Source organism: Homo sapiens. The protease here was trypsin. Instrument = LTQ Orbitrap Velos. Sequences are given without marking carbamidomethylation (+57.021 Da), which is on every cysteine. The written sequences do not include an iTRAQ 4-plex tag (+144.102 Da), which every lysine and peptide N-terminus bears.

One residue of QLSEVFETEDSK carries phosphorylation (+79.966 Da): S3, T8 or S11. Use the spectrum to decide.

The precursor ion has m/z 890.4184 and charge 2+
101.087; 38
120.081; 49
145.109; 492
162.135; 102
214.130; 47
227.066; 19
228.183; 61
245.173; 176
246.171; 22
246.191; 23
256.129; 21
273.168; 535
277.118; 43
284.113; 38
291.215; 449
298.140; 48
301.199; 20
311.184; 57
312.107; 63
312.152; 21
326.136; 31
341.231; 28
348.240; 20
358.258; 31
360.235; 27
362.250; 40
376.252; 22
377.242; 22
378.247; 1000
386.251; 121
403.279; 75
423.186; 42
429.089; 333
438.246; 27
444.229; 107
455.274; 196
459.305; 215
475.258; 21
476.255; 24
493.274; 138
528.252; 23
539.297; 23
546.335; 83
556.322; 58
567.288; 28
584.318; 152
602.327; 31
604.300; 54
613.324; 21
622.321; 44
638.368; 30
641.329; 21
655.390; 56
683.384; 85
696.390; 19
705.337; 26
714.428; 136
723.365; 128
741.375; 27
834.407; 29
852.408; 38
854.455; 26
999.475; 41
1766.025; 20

site: S3 | peptide: QLS(+79.97)EVFETEDSK. Putting the modification on S3 matches y_5 at 723.365, y_6 at 852.408 and y_7 at 999.475; putting it on T8 does not. Localization to S3 is in line with y_2 at 378.247, y_3 at 493.274 and y_5 at 723.365; localization to S11 is not.

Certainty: 99%
Interpreted peaks:
mz,ion
120.081,imm F
145.109,whole tag
245.173,a_1
273.168,b_1
277.118,internal FE
291.215,y_1
358.258,a_2
360.235,y_2-18
378.247,y_2
386.251,b_2
455.274,b_3-98
493.274,y_3
584.318,b_4-98
622.321,y_4
683.384,b_5-98
723.365,y_5
852.408,y_6
999.475,y_7